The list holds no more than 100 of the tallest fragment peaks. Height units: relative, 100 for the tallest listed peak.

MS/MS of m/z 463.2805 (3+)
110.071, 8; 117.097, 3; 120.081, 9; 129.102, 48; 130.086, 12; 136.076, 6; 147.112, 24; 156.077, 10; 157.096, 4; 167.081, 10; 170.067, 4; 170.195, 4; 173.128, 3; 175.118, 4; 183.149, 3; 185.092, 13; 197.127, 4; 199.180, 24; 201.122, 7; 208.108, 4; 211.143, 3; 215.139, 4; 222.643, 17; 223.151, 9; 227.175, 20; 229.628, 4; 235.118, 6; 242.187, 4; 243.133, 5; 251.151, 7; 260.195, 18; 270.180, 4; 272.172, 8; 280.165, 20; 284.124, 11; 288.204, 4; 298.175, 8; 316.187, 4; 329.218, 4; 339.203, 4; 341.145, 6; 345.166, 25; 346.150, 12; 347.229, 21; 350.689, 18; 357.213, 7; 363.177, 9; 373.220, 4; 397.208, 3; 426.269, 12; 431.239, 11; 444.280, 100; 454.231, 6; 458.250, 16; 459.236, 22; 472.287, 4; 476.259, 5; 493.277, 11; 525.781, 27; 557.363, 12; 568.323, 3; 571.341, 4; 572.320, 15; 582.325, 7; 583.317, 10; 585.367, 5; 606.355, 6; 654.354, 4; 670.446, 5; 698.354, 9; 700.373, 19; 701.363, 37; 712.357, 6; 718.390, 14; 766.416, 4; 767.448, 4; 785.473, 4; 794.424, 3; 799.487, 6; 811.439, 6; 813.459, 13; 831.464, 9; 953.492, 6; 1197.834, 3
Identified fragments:
m/z 147.112: y1
m/z 260.195: y2
m/z 347.229: y3
m/z 444.280: y4
m/z 222.643: y4(2+)
m/z 557.363: y5
m/z 670.446: y6
m/z 799.487: y7
m/z 363.177: b3
m/z 476.259: b4
m/z 718.390: b6
m/z 831.464: b7
m/z 129.102: y1-H2O
m/z 130.086: y1-NH3
m/z 242.187: y2-H2O
m/z 329.218: y3-H2O
m/z 426.269: y4-H2O
m/z 270.180: y5-H2O(2+)
m/z 208.108: b2-H2O
m/z 345.166: b3-H2O
m/z 346.150: b3-NH3
m/z 458.250: b4-H2O
m/z 459.236: b4-NH3
m/z 229.628: b4-H2O(2+)
m/z 572.320: b5-NH3
m/z 700.373: b6-H2O
m/z 701.363: b6-NH3
m/z 350.689: b6-H2O(2+)
m/z 813.459: b7-H2O
m/z 157.096: internal PS-CO
m/z 167.081: internal PS-H2O
m/z 173.128: internal SL-CO
m/z 183.149: internal IP-CO
m/z 185.092: internal PS
m/z 199.180: internal II-CO
m/z 201.122: internal SL
m/z 211.143: internal IP
m/z 215.139: internal IE-CO
m/z 227.175: internal II
m/z 235.118: internal PH
m/z 243.133: internal IE
m/z 251.151: internal HI
m/z 280.165: internal IPS-H2O
m/z 298.175: internal IPS
m/z 493.277: internal HIIE
m/z 110.071: Imm-H
Call: QPHIIELIPSLK (near certain, 99%)
Modified residues: none; Chemical formula: C65H110N16O17; Monoisotopic mass: 1386.8235 Da; Matched intensity: 74%; Order taken from the database: Q1-H3

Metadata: Digestion enzyme: trypsin. Acquisition: HCD on Orbitrap Exploris 480.